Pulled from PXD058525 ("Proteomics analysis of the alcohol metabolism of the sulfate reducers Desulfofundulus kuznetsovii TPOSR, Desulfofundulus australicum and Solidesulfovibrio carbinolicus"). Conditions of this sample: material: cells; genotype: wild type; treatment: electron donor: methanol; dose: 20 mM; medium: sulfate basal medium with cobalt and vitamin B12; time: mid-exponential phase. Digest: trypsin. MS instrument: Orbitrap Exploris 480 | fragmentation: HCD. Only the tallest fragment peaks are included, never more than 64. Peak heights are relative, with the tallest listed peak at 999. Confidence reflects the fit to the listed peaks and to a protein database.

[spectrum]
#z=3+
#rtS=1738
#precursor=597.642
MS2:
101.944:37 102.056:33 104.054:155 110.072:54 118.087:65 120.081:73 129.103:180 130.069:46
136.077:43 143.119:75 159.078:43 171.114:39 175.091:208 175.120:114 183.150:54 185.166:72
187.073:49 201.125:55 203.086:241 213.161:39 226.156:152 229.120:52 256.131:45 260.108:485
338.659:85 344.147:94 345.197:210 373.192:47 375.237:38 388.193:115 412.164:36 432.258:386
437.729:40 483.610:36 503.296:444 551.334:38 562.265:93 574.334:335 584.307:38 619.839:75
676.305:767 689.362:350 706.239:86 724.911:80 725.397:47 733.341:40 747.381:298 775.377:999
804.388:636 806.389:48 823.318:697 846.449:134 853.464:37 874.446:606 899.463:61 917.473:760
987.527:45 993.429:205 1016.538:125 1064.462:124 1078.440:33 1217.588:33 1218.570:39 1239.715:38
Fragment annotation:
| m/z | ion |
|---|---|
| 102.06 | E immonium |
| 120.08 | F immonium |
| 159.08 | internal-DA-CO |
| 175.12 | y1 |
| 185.17 | internal-VL-CO |
| 187.07 | internal-DA |
| 201.13 | internal-SL |
| 213.16 | internal-VL |
| 229.12 | internal-LD |
| 338.66 | b5 2+ |
| 344.15 | internal-LDD |
| 375.24 | y3 |
| 388.19 | b6 2+ |
| 432.26 | y4 |
| 437.73 | b7 2+ |
| 503.30 | y5 |
| 562.27 | b4 |
| 574.33 | y6 |
| 676.31 | b5 |
| 689.36 | y7 |
| 747.38 | a6 |
| 775.38 | b6 |
| 804.39 | y8 |
| 846.45 | a7 |
| 874.45 | b7 |
| 899.46 | y9-H2O |
| 917.47 | y9 |
| 987.53 | b8 |
| 1016.54 | y10 |
| 1217.59 | b10 |
Proposed peptides:
* RFEENVVLDDAAGSLR (prob. 0.99)
PTMs: none | Elemental formula: C76H123N23O27 | Share of listed intensity explained: 65% | Bonds covered: 11 of 15 | Source protein: Adenylate cyclase (C3Y92_11435, A0A4P6HRA0) | Location: 34-49 | Precursor neutral mass: 1789.904 Da | Residues the ladder does not order: R1-E4, S14-L15